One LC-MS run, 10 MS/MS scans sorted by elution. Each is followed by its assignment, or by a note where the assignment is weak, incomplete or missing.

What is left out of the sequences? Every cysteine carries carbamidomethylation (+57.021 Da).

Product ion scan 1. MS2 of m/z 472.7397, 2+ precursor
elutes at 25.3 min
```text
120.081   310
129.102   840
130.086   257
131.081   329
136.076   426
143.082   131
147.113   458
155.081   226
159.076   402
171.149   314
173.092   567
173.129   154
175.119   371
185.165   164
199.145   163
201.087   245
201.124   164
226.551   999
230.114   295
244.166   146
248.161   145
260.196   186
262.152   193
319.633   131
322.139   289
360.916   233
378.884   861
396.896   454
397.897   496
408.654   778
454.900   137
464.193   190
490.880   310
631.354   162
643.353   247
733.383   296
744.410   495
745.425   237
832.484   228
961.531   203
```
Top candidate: AETGYYIK
Estimated probability: 95%
Interpreted peaks:
129.102 y1-H2O
130.086 y1-NH3
136.076 Imm-Y
147.113 y1
173.092 a2
201.087 b2
260.196 y2
643.353 y5

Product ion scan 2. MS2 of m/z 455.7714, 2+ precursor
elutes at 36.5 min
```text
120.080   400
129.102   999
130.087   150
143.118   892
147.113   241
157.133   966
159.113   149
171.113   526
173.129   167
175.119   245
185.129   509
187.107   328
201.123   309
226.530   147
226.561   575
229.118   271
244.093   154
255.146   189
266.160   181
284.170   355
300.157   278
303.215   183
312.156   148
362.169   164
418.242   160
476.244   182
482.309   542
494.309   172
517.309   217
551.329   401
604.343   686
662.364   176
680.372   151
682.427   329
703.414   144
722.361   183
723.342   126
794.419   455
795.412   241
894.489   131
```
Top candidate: VETVPIPR
Estimated probability: 90%
Protein: Uncharacterized protein (FOMPIDRAFT_1164416, S8FLH8)
Interpreted peaks:
175.119 y1
201.123 a2
229.118 b2
255.146 y2-NH3
312.156 b3-H2O
482.309 y4
682.427 y6
Probably co-isolated: VAIADVNEGPLHK, 3+, precursor 454.92. Ions: y1 147.113, b2 171.113, y2 284.170, y4 494.309, y5 551.329, y6 680.372, y7 794.419

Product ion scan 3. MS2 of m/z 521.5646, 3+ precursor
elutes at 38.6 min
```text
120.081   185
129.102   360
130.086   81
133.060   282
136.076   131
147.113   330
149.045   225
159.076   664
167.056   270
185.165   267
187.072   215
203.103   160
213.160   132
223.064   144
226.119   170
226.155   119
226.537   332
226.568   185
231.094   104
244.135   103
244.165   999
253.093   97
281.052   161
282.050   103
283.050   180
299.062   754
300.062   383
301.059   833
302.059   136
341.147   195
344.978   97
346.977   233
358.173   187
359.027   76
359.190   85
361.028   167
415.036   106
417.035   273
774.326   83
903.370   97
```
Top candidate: DATEEFNM(+15.99)LHDPK
Estimated probability: 90%
Interpreted peaks:
120.081 Imm-F
129.102 y1-H2O
130.086 y1-NH3
147.113 y1
159.076 a2
187.072 b2
226.155 y2-H2O
244.165 y2
359.190 y3

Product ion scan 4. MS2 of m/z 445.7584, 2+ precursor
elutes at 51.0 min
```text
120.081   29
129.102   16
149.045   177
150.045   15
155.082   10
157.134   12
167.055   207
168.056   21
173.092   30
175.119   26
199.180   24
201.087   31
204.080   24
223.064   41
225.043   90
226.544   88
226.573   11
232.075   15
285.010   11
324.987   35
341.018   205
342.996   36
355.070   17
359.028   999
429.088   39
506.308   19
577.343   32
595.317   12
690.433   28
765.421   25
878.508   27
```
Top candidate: AELAFIAR
Estimated probability: 90%
Protein: Protein farnesyltransferase/geranylgeranyltransferase type-1 subunit alpha (FOMPIDRAFT_1029409, S8FV12)
Interpreted peaks:
120.081 Imm-F
173.092 a2
175.119 y1
201.087 b2
506.308 y4
577.343 y5
690.433 y6

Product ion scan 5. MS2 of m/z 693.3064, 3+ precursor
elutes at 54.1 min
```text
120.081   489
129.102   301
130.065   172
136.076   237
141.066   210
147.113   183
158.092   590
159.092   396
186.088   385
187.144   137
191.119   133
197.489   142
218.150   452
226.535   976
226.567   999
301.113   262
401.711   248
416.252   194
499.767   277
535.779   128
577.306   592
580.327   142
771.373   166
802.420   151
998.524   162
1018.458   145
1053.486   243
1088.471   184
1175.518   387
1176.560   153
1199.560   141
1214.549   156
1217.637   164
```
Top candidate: NANDAAFAQSAMDGHPFDAK
Estimated probability: 90%
Protein: Eukaryotic translation initiation factor 3 subunit B (PRT1, S8E830)
Interpreted peaks:
120.081 Imm-F
129.102 y1-H2O
147.113 y1
158.092 a2
186.088 b2
218.150 y2
301.113 internal AND
577.306 y5
771.373 y7
1088.471 y10
1175.518 y11

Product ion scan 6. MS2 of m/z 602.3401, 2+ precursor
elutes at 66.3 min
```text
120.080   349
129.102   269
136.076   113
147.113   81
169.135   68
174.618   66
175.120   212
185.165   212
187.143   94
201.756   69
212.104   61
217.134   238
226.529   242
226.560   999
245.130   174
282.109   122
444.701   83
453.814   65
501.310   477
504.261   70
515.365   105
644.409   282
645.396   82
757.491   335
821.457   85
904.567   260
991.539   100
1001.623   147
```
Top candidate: DSPFLEVLKR
Estimated probability: 99%
Protein: Histidine kinase/HSP90-like ATPase domain-containing protein (FOMPIDRAFT_1109676, S8EQ62)
Interpreted peaks:
120.080 Imm-F
175.120 y1
217.134 internal PF-CO
245.130 internal PF
282.109 b3-H2O
501.310 y8^2
515.365 y4
644.409 y5
757.491 y6
904.567 y7
1001.623 y8

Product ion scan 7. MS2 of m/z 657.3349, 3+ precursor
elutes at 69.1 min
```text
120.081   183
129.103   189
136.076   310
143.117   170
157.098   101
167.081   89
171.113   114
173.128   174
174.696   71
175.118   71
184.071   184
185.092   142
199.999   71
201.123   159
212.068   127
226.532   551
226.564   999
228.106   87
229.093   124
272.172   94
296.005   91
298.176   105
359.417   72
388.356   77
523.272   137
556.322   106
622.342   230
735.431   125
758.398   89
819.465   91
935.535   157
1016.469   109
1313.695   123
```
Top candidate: NNPSLMSGSFSLLVHNPR
Estimated probability: 90%
Interpreted peaks:
120.081 Imm-F
175.118 y1
212.068 b2-NH3
229.093 b2
272.172 y2
298.176 internal PSL
523.272 y4
622.342 y5
735.431 y6
935.535 y8
1313.695 y12

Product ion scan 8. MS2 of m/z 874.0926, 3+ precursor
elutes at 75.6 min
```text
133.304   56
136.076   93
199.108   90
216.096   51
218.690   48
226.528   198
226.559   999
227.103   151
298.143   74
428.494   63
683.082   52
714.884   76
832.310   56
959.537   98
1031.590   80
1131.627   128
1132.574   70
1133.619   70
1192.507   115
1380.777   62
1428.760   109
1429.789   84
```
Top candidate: NEDKYANVEEPEATAEEIALSGIK
Estimated probability: 60%
Lower-ranked matches: none of these (prob. 40%)
Interpreted peaks:
136.076 Imm-Y
216.096 a2
714.884 y14^2
959.537 y9
1131.627 y11
1192.507 b10
1428.760 y14

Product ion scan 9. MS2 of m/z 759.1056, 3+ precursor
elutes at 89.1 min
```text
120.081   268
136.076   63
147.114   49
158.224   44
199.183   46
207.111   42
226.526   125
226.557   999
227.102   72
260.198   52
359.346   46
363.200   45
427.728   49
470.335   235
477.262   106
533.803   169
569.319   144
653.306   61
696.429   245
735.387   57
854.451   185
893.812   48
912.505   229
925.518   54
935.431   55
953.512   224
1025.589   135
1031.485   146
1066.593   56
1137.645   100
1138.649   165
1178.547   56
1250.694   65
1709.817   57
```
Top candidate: VRPQSSAAGVLALLSEPEPLLK
Estimated probability: 90%
Protein: 26S proteasome regulatory subunit RPN2 (FOMPIDRAFT_87589, S8EID3)
Interpreted peaks:
120.081 b2-NH3^2
147.114 y1
227.102 internal EP
260.198 y2
427.728 b9^2
470.335 y4
477.262 b10^2
533.803 b11^2
569.319 b12^2
696.429 y6
854.451 b9
912.505 y8
925.518 a10
953.512 b10
1025.589 y9
1066.593 b11
1137.645 b12

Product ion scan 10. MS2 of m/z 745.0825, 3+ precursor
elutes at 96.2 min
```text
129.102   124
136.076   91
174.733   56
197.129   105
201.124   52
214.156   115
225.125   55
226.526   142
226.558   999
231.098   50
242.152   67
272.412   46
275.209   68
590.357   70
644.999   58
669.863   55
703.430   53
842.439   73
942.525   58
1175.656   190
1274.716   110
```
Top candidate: QLLVEYNVVTEELLSLDKK
Estimated probability: 90%
Protein: Squalene synthase (FOMPIDRAFT_1023447, S8ED48)
Interpreted peaks:
129.102 y1-H2O
136.076 Imm-Y
214.156 a2
225.125 b2-NH3
242.152 b2
275.209 y2
590.357 y5
703.430 y6
842.439 b7-H2O
1175.656 y10
1274.716 y11

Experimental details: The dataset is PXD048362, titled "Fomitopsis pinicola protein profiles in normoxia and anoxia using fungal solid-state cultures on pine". The origin of the sample is Fomitopsis pinicola. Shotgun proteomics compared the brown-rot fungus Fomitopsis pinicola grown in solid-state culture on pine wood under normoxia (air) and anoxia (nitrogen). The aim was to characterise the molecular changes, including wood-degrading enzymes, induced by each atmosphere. The proteins had been digested by trypsin. Acquired on Orbitrap Exploris 480.